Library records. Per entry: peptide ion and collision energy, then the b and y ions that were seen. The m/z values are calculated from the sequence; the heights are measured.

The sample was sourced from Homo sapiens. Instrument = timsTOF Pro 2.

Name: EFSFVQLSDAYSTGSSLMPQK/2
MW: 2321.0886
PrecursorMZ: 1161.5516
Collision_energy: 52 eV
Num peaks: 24
364.150 542 b3
372.224 779 y3
503.265 906 y4
511.219 322 b4
610.287 440 b5
616.349 533 y5
703.381 999 y6
738.346 770 b6
790.413 550 y7
847.434 703 y8
851.430 483 b7
938.462 703 b8
948.482 643 y9
1035.514 542 y10
1053.489 220 b9
1124.526 474 b10
1198.577 76 y11
1269.614 719 y12
1287.589 567 b11
1374.621 406 b12
1384.641 381 y13
1471.673 322 y14
1475.669 711 b13
1532.690 356 b14

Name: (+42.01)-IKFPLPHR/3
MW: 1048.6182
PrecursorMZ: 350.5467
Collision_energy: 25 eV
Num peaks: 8
310.187 350 y5++
312.178 113 y2
383.722 393 y6++
409.231 202 y3
447.769 327 y7++
522.315 560 y4
619.367 999 y5
766.436 214 y6

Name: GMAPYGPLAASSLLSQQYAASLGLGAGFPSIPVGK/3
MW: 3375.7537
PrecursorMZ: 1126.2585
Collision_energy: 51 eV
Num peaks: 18
349.216 828 y7++
400.255 944 y4
520.222 335 b5
577.244 431 b6
656.885 726 y14++
697.424 609 y7
787.381 500 b8
844.493 356 y8
858.418 500 b9
901.514 999 y9
929.455 294 b10
972.551 383 y10
1016.487 287 b11
1029.573 424 y11
1142.657 335 y12
1199.678 383 y13
1312.762 322 y14
1416.719 281 b15

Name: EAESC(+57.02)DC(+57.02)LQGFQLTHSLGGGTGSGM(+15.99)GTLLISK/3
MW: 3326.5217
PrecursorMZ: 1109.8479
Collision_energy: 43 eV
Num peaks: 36
234.145 751 y2
330.130 460 b3
347.229 707 y3
460.313 722 y4
540.292 715 y11++
577.192 948 b5
619.326 999 y13++
647.837 787 y14++
674.445 489 y6
692.219 503 b6
732.890 284 y16++
776.406 627 y17++
852.250 671 b7
878.502 722 y8
895.459 547 y19++
935.523 233 y9
952.001 700 y20++
965.334 160 b8
1016.031 335 y21++
1022.555 255 y10
1074.460 365 b20++
1079.577 569 y11
1089.565 635 y22++
1093.392 365 b9
1118.076 773 y23++
1124.984 576 b21++
1150.414 80 b10
1180.624 379 y12
1182.105 627 y24++
1237.646 175 y13
1238.647 715 y25++
1294.667 284 y14
1318.662 693 y26++
1351.689 372 y15
1376.176 372 y27++
1456.191 350 y28++

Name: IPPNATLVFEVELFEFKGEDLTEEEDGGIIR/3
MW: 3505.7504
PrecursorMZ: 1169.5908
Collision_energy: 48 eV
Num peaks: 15
493.277 817 b5
515.330 519 y5
594.325 874 b6
630.357 500 y6
707.409 519 b7
759.400 173 y7
806.477 989 b8
888.442 192 y8
953.545 394 b9
1042.495 864 y18++
1118.532 279 y10
1138.578 999 b20++
1310.165 86 b23++
1310.699 739 b12
1648.814 480 y29++

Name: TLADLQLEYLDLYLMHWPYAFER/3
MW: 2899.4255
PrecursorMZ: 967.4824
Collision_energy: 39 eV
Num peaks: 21
286.176 597 b3
401.203 130 b4
514.287 912 b5
642.346 760 b6
675.327 977 y10++
755.430 934 b7
782.383 565 y6
884.472 630 b8
927.456 934 y14++
966.992 423 b16++
968.462 999 y7
1008.987 966 y15++
1047.536 923 b9
1073.509 793 y16++
1130.051 934 y17++
1160.620 586 b10
1194.080 662 y18++
1236.562 793 y9
1250.622 727 y19++
1308.136 912 y20++
1343.654 673 y21++

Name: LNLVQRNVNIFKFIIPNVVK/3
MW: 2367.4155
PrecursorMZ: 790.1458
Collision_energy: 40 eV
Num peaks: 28
341.218 441 b3
419.748 386 b7++
469.283 379 b8++
526.304 999 b9++
529.342 449 y9++
556.345 222 y5
582.846 308 b10++
602.876 261 y10++
656.380 35 b11++
669.429 578 y6
720.428 425 b12++
782.513 390 y7
793.962 281 b13++
850.504 702 b14++
907.046 519 b15++
929.582 336 y8
937.558 258 b8
955.572 277 b16++
1012.594 808 b17++
1051.601 316 b9
1057.677 347 y9
1062.128 242 b18++
1071.151 355 y18++
1111.662 211 b19++
1128.173 234 y19++
1164.685 320 b10
1204.745 222 y10
1311.753 265 b11

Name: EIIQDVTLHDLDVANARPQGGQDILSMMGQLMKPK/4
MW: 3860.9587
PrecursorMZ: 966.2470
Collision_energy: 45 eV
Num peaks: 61
243.134 372 b2
244.166 273 y2
356.218 503 b3
372.261 627 y3
401.236 303 y7++
466.756 438 y8++
484.277 128 b4
503.301 510 y4
532.277 474 y9++
575.793 354 y10++
582.798 251 b10++
599.304 481 b5
616.385 554 y5
632.335 361 y11++
639.340 84 b11++
688.877 222 y12++
696.854 215 b12++
698.372 507 b6
744.444 350 y6
746.388 277 b13++
746.390 273 y13++
781.907 150 b14++
799.420 164 b7
801.465 529 y7
867.441 357 y16++
874.447 408 b16++
912.504 109 b8
931.470 357 y17++
932.506 999 y8
952.497 314 b17++
979.997 190 y18++
1001.024 222 b18++
1049.563 244 b9
1058.047 44 y19++
1063.546 310 y9
1065.053 354 b19++
1093.564 317 b20++
1093.566 171 y20++
1122.074 237 b21++
1150.578 999 y10
1150.587 390 y21++
1164.589 284 b10
1186.104 270 b22++
1186.106 266 y22++
1235.640 84 y23++
1243.617 689 b23++
1263.662 255 y11
1277.674 84 b11
1293.153 314 y24++
1300.159 598 b24++
1349.696 219 y25++
1356.701 481 b25++
1376.746 91 y12
1392.701 73 b12
1400.217 295 b26++
1407.209 160 y26++
1465.737 160 b27++
1475.738 73 y27++
1531.258 270 b28++
1623.798 139 b30++
1689.852 193 y31++

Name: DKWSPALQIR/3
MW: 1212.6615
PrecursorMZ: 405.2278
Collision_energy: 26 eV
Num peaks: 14
265.176 374 y4++
288.203 358 y2
349.221 395 y6++
416.262 127 y3
430.208 148 b3
517.241 321 b4
529.346 789 y4
600.383 999 y5
614.293 288 b5
685.330 876 b6
697.436 600 y6
784.468 255 y7
798.414 390 b7
926.473 144 b8

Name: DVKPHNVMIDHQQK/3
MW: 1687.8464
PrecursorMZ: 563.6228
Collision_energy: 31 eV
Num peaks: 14
202.119 45 y3++
343.198 579 b3
346.180 485 b6++
395.714 811 b7++
450.224 361 y7++
540.289 252 y4
577.309 430 b5
655.316 326 y5
673.835 786 y11++
691.352 203 b6
737.883 999 y12++
768.400 687 y6
899.440 524 y7
998.509 311 y8

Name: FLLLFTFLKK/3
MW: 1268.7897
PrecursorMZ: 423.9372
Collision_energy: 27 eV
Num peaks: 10
261.160 496 b2
275.208 733 y2
318.708 712 y5++
374.244 999 b3
388.292 740 y3
535.360 834 y4
636.408 683 y5
783.476 597 y6
896.560 453 y7
1009.644 65 y8

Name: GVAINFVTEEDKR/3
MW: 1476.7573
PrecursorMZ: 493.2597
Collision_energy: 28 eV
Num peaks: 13
303.214 491 y2
438.725 830 y7++
512.259 669 y8++
569.280 725 y9++
602.330 540 b6
625.822 935 y10++
661.341 999 y11++
676.326 564 y5
777.374 806 y6
876.442 709 y7
1023.511 427 y8
1137.553 81 y9
1321.675 72 y11